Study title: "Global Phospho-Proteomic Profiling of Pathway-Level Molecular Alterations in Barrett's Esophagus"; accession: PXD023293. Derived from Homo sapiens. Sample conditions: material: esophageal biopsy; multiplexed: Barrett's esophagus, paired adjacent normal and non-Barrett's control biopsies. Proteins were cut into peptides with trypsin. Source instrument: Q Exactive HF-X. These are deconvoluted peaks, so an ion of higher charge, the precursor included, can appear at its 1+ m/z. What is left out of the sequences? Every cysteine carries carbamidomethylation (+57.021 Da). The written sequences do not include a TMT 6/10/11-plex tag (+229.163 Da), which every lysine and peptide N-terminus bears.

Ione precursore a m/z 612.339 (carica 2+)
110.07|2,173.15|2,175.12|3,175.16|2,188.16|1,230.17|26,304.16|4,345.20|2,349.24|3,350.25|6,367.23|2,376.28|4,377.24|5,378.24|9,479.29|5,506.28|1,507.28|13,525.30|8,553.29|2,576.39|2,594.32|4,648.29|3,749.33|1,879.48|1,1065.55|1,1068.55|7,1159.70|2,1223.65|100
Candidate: DGMDTVK
How sure: fairly high
Alternative assignments: -
PTMs: only the fixed ones
Molecular formula: C46[13C]8H92N10[15N]2O17S
Monoisotopic mass: 1222.6633 Da
Intensity explained: 18%
Backbone bonds with an ion: 4 of 6
Taxon: Homo sapiens
Neutral mass: 1222.663 Da
Order not fixed by the main ion series: G2-D4
Peak assignments: 376.28 y1 +K, 576.39 y3 +TV, 879.48 y6 +GMD, 345.20 b1 +D, 648.29 b4 +GMD, 749.33 b5 +T, 230.17 cleaved tag